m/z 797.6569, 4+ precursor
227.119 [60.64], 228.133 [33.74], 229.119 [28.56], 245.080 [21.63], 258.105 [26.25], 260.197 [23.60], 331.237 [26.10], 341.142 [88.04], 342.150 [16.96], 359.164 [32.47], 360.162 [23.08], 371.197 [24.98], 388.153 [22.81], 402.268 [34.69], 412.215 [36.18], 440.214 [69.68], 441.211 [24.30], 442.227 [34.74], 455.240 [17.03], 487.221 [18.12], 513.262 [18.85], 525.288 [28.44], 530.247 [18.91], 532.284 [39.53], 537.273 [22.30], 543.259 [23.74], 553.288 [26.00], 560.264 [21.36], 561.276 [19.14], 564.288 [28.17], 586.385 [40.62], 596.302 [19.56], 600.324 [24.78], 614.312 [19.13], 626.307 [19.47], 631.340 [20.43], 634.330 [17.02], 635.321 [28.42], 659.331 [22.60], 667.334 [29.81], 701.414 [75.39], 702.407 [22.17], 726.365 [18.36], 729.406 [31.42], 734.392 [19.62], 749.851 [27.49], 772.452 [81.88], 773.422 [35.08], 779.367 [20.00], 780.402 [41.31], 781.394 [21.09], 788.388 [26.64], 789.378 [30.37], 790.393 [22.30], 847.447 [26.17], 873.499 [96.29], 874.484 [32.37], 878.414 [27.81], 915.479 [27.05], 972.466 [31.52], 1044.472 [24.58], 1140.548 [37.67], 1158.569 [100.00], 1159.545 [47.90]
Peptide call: KKEAVGDDESVPENVLNFDDLTADALAALK (90%)
Modifications: none | Molecular formula: C138H223N35O51 | Calculated mass: 3186.5932 Da | Mass error: +1.7 ppm | Explained intensity: 42% | Backbone bonds with an ion: 11 of 29 | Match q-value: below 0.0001 | Protein: Serine--tRNA ligase, cytoplasmic (Sars1, P26638) | Protein's organism: Mus musculus | Order taken from the database: K1-E9, P12-N14, V15-L21, A25-L26, L29-K30
Identified fragments:
227.119 [60.64] [n/a], 228.133 [33.74] [int. AVG], 229.119 [28.56] [n/a], 245.080 [21.63] [n/a], 258.105 [26.25] [int. ADA], 260.197 [23.60] [y2], 331.237 [26.10] [y3], 341.142 [88.04] [int. PEN], 342.150 [16.96] [n/a], 359.164 [32.47] [n/a], 360.162 [23.08] [n/a], 371.197 [24.98] [n/a], 388.153 [22.81] [n/a], 402.268 [34.69] [y4], 412.215 [36.18] [n/a], 440.214 [69.68] [int. VPEN], 441.211 [24.30] [n/a], 442.227 [34.74] [n/a], 455.240 [17.03] [n/a], 487.221 [18.12] [n/a], 513.262 [18.85] [n/a], 525.288 [28.44] [n/a], 530.247 [18.91] [b10++], 532.284 [39.53] [n/a], 537.273 [22.30] [n/a], 543.259 [23.74] [n/a], 553.288 [26.00] [n/a], 560.264 [21.36] [n/a], 561.276 [19.14] [n/a], 564.288 [28.17] [n/a], 586.385 [40.62] [y6], 596.302 [19.56] [n/a], 600.324 [24.78] [n/a], 614.312 [19.13] [n/a], 626.307 [19.47] [n/a], 631.340 [20.43] [n/a], 634.330 [17.02] [n/a], 635.321 [28.42] [n/a], 659.331 [22.60] [n/a], 667.334 [29.81] [int. PENVLN], 701.414 [75.39] [y7], 702.407 [22.17] [n/a], 726.365 [18.36] [n/a], 729.406 [31.42] [n/a], 734.392 [19.62] [n/a], 749.851 [27.49] [b14++], 772.452 [81.88] [y8], 773.422 [35.08] [n/a], 779.367 [20.00] [n/a], 780.402 [41.31] [n/a], 781.394 [21.09] [n/a], 788.388 [26.64] [n/a], 789.378 [30.37] [n/a], 790.393 [22.30] [b15-H2O++], 847.447 [26.17] [n/a], 873.499 [96.29] [y9], 874.484 [32.37] [n/a], 878.414 [27.81] [n/a], 915.479 [27.05] [n/a], 972.466 [31.52] [b9], 1044.472 [24.58] [n/a], 1140.548 [37.67] [b11-H2O], 1158.569 [100.00] [b11], 1159.545 [47.90] [n/a]

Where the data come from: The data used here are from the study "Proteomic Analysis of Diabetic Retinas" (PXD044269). This sample is of Mus musculus origin. The study asks how diabetes changes the retinal proteome and O-glycoproteome in mice. Retinas from streptozotocin-induced diabetic and vehicle-treated control mice were taken 12 weeks after injection and analysed by global GeLC-MS/MS proteomics, with a separate O-glycan enriched workflow. Conditions of this sample: strain: C57BL/6J; material: retina; extract: global proteome (no glycan enrichment). Peptides were generated by digestion with trypsin. Instrument | LTQ Orbitrap Velos.